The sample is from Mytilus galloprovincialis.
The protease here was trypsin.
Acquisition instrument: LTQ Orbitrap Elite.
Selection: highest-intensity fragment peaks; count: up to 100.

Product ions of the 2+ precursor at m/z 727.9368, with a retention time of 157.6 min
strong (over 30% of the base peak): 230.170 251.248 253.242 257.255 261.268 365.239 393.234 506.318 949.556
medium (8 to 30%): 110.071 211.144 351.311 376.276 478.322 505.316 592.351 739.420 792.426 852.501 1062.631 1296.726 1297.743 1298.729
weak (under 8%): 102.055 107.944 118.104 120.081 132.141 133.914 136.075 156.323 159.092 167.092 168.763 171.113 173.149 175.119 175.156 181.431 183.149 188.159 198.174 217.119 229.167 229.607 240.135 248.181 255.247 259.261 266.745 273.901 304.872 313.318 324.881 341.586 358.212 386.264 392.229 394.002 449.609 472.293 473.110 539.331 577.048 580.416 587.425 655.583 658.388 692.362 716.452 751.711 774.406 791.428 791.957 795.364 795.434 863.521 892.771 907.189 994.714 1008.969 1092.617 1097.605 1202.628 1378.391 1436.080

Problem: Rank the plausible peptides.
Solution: [TMT6plex]-YIPLFSEK[TMT6plex]
Confidence in the match: very high, 99%

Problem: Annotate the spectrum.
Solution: 376.276 (y1) | 505.316 (y2) | 592.351 (y3) | 739.420 (y4) | 852.501 (y5) | 949.556 (y6) | 1062.631 (y7) | 393.234 (b1) | 506.318 (b2) | 716.452 (b4) | 863.521 (b5) | 365.239 (a1) | 478.322 (a2) | 358.212 (internal-PLF) | 102.055 (imm(E)) | 120.081 (imm(F)) | 136.075 (imm(Y)) | 230.170 (intact tag)

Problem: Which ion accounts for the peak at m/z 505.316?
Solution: At m/z 505.316: y2, corresponding to the last 2 residues (EK), charge 1+.

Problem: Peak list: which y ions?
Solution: y1, y2, y3, y4, y5, y6 and y7.

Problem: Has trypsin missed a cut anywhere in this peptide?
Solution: Count: 0.

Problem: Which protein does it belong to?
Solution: Neurabin (MGAL_10B001781, A0A8B6DH68), residues 1667 to 1674.